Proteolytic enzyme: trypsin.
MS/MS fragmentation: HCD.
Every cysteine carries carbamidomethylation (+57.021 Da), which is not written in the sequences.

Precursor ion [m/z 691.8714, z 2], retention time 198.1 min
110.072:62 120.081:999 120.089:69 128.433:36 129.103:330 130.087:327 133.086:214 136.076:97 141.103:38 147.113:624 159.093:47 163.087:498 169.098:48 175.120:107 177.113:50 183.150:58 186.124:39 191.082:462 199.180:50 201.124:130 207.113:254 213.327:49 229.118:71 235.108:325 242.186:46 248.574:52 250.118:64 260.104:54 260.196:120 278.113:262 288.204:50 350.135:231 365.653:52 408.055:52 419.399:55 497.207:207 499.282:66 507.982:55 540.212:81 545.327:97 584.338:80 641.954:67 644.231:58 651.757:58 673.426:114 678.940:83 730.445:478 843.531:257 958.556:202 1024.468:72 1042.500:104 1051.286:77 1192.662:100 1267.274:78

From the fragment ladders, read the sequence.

Given a precursor m/z of 691.8714 and a charge of 2+, the neutral mass equals 1381.728 Da.

Reading the y ions from the C-terminus, with water plus a proton (19.018) as the start:
y1 147.113: +128.095 = K
y2 260.196: +113.083 = L/I
y? 545.327: +285.131 = a gap that fits E + R, or V + W (order open)
y? 673.426: +128.099 = K
y? 730.445: +57.019 = G
y? 843.531: +113.086 = L/I
y? 958.556: +115.025 = D
y? 1192.662: +234.106 = a gap that fits A + Y, or F + S, or H + P (order open)
End of the y ladder to MH+: 190.07 = F with the terminal +43.01

b series, read from the N-terminus, beginning at a proton (1.007):
b1 191.082: +190.075 = F with the terminal +43.01
b2 278.113: +87.031 = S
b4 540.212: +262.099 = a gap that fits D + F, or M + M (order open)
b? 1024.468: +484.256 = a gap that this step does not resolve
From the last b ion to the whole peptide (MH+ - H2O): 340.26 = a gap that this step does not resolve

Joining the ladders at b 278.113 and y 958.556: 147.07 = F
Joining the ladders at b 1024.468 and y 545.327: 186.05 = a gap that fits A + D, or E + G (order open)
Joining the ladders at b 1024.468 and y 260.196: 99.08 = V

These singly charged ions give only part of the sequence: (carb)-FSFDLGK[186.05]VLK. Each L may be isoleucine.

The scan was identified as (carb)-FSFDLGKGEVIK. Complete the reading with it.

GE weighs 186.064, for the gap of 186.05.
The whole peptide comes to 1381.724 Da, against 1381.728 measured.

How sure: 99%
Peak identities: imm. F = 120.081; y1-H2O = 129.103; y1-NH3 = 130.087; y1 = 147.113; a1 = 163.087; internal GK = 186.124; b1 = 191.082; internal DL-CO = 201.124; internal SF-CO = 207.113; internal DL = 229.118; internal SF = 235.108; y2-H2O = 242.186; a2 = 250.118; b2-H2O = 260.104; y2 = 260.196; b2 = 278.113; internal SFD = 350.135; b4 = 540.212; y5 = 545.327; y6 = 673.426; y7 = 730.445; y8 = 843.531; y9 = 958.556; b9 = 1024.468; y11 = 1192.662